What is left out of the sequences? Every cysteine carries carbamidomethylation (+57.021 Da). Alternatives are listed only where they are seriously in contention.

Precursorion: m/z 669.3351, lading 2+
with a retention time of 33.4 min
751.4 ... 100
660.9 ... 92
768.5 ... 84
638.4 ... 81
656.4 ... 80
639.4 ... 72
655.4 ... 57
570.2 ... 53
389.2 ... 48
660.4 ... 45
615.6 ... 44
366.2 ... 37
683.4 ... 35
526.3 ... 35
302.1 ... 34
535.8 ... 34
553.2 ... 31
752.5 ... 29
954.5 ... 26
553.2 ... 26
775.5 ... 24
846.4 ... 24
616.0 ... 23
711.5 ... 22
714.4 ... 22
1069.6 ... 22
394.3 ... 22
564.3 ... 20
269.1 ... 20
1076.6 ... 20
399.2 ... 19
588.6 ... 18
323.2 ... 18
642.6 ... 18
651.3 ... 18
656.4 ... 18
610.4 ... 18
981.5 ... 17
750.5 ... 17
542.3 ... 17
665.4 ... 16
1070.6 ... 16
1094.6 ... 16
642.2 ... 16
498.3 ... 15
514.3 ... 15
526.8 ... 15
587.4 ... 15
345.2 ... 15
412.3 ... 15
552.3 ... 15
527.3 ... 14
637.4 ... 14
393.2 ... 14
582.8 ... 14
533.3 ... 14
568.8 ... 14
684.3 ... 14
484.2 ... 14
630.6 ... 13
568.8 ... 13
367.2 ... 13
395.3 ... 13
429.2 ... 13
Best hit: QDGKLIIWDSY
How sure: 99%
Modifications: none; Monoisotopic mass: 1336.6663 Da; Precursor mass error: -8.0 ppm; Explained intensity: 42%; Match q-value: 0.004; Order taken from the database: Q1-D2, G3-K4, S10-Y11
Ion assignments:
b7-NH3+ 751.4
b7+ 768.5
b6-NH3+ 638.4
b6+ 655.4
y4+ 570.2
prec-H2O++ 660.4
y3-H2O+ 366.2
y5+ 683.4
b7-NH3+ M+1 752.5
b8+ 954.5
b9+ 1069.6
y2+ 269.1
y9-H2O+ 1076.6
b7-H2O+ 750.5
b5+ 542.3
b9+ M+1 1070.6
y9+ 1094.6
a5+ 514.3
b4-NH3+ 412.3
b6-H2O+ 637.4
y5+ M+1 684.3
y3-H2O+ M+1 367.2
b4+ 429.2

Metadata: Species sampled: Homo sapiens. Protease: chymotrypsin. Spectra were acquired on timsTOF Pro 2. Fragment tolerance: 0.5 m/z.